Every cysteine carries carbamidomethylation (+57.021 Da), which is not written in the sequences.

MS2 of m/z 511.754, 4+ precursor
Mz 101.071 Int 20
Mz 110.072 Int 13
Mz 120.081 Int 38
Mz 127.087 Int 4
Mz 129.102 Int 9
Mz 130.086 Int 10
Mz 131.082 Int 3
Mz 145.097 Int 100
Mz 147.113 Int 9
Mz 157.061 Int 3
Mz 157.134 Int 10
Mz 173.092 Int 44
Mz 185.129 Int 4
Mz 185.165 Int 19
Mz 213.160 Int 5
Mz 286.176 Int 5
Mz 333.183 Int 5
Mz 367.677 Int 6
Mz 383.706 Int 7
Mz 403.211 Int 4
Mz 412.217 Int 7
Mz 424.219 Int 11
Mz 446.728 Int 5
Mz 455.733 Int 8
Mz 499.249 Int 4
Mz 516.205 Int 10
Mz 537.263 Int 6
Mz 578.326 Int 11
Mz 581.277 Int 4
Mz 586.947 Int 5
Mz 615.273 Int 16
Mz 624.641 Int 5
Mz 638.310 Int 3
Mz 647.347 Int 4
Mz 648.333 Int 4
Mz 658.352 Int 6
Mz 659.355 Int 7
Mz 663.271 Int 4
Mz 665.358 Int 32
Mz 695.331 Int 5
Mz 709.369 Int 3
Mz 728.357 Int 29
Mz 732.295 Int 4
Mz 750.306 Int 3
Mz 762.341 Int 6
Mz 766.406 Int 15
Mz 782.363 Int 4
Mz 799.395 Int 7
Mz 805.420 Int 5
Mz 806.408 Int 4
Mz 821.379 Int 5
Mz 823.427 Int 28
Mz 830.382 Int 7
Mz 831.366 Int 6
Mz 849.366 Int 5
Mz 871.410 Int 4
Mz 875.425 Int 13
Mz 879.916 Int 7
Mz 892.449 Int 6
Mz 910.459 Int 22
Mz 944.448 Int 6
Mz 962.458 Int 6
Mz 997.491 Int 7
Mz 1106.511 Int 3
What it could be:
1. TALVERDDFSSGTSSRSTK: 99%
PTMs: none; Theoretical neutral mass: 2042.9869 Da; Cleavages seen: 10 of 18; Source protein: Glycerol-3-phosphate dehydrogenase, mitochondrial (Gpd2, Q64521); Protein's organism: Mus musculus
Peak assignments: 145.097 is a2, 173.092 is b2, 120.081 is Imm-F, 665.358 is y6, 823.427 is y8, 910.459 is y9, 185.165 is internal LV-CO, 766.406 is y7, 578.326 is y5, 157.134 is internal AL-CO, 516.205 is internal ERDD, 130.086 is y1-NH3, 129.102 is y1-H2O, 147.113 is y1, 455.733 is y9 2+, 412.217 is y8 2+, 879.916 is y16 2+, 997.491 is y10, 383.706 is y7 2+, 830.382 is y15 2+, 892.449 is y9-H2O, 586.947 is y16 3+, 805.420 is y8-H2O, 446.728 is y9-H2O 2+, 213.160 is internal LV, 333.183 is y6 2+, 821.379 is y15-H2O 2+, 624.641 is y17 3+, 286.176 is b3, 806.408 is y8-NH3, 499.249 is y10 2+, 647.347 is y6-H2O, 185.129 is internal AL, 403.211 is y8-H2O 2+, 871.410 is y16-NH3 2+

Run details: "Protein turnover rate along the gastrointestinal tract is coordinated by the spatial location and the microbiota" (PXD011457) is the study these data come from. Derived from Mus musculus. For digestion, trypsin was used. Peptides were fragmented with HCD.